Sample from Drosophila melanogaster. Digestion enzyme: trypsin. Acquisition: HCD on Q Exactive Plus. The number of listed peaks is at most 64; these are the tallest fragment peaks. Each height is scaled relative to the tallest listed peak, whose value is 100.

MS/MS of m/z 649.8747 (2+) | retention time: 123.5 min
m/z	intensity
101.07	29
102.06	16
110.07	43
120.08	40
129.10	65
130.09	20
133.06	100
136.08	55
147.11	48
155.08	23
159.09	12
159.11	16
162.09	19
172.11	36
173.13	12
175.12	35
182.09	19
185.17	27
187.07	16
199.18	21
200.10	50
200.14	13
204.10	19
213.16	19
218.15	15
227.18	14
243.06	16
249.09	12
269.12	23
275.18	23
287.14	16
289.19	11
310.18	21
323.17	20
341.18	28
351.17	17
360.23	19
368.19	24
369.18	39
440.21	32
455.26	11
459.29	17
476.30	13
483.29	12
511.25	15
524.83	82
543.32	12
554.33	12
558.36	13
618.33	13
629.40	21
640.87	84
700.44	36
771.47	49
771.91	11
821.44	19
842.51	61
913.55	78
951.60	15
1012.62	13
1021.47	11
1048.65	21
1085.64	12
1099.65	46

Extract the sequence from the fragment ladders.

Precursor neutral mass is 1297.735 Da (m/z 649.8747, charge state 2+).

y-ion series, C-terminus onward, starting at 19.018 (water plus a proton):
y1 147.11: +128.09 = K
y2 218.15: +71.04 = A
y3 289.19: +71.04 = A
y4 360.23: +71.04 = A
y5 459.29: +99.06 = V
y6 558.36: +99.07 = V
y7 629.40: +71.04 = A
y8 700.44: +71.04 = A
y9 771.47: +71.03 = A
y10 842.51: +71.04 = A
y11 913.55: +71.04 = A
y12 1012.62: +99.07 = V
y13 1099.65: +87.03 = S
MH+ - last y ion: 199.09 = a gap that could be A + Q

b series (read from the N-terminus; start 1.007, a proton):
b2 200.10: +199.09 = a gap that could be A + Q
b3 287.14: +87.04 = S

Result: {199.09}SVAAAAAVVAAAK, incomplete where a mass is shown.

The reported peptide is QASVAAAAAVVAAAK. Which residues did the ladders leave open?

199.09 = QA (calculated 199.096)
Calculated mass 1297.735 Da; observed 1297.735 Da.

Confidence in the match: 99%
Peak assignments: 640.87 parent-H2O^2 | 913.55 y11 | 129.10 y1-H2O | 842.51 y10 | 200.10 b2 | 771.47 y9 | 147.11 y1 | 1099.65 y13 | 369.18 b4-NH3 | 700.44 y8 | 172.11 a2 | 440.21 b5-NH3 | 101.07 a1 | 368.19 b4-H2O | 269.12 b3-H2O | 629.40 y7 | 130.09 y1-NH3 | 360.23 y4 | 182.09 b2-H2O | 459.29 y5 | 287.14 b3 | 218.15 y2 | 1012.62 y12 | 200.14 y2-H2O | 558.36 y6 | 289.19 y3